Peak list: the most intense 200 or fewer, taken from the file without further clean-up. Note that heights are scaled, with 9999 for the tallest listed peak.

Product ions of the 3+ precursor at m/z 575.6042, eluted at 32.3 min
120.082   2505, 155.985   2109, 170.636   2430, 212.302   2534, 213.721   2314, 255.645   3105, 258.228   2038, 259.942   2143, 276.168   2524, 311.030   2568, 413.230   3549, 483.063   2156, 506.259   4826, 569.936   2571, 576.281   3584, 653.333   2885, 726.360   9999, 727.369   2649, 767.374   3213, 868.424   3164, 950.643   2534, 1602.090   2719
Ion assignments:
y2	276.168
y4	506.259
y5	653.333
y6	767.374
y7	868.424
b5	413.230
b6++	255.645
b8	726.360
precursor-NH3+++	569.936
Imm-F	120.082
b8 13C	727.369
Top candidate: GRGAAPTDMTNFTETR (confident)
Monoisotopic mass: 1723.7948 Da | Error: -2.3 ppm | Share of listed intensity explained: 60% | Protein: Zinc finger protein 608-like isoform X1 (LOC113505134, A0A7E5WT87) | Organism: Trichoplusia ni | Residues whose order the peaks leave open: G1-A5, T7-D8, T13-E14, T15-R16

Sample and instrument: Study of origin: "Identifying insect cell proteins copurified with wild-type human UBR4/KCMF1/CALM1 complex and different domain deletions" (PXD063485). The sample is from Trichoplusia ni. Sample details: strain: High Five cells; material: purified recombinant human UBR4/KCMF1/CALM1 complex with copurified insect proteins; extract: HisTrap affinity and size-exclusion purification. The peptides come from proteins digested with trypsin. Instrument and fragmentation method: Orbitrap Exploris 480, HCD.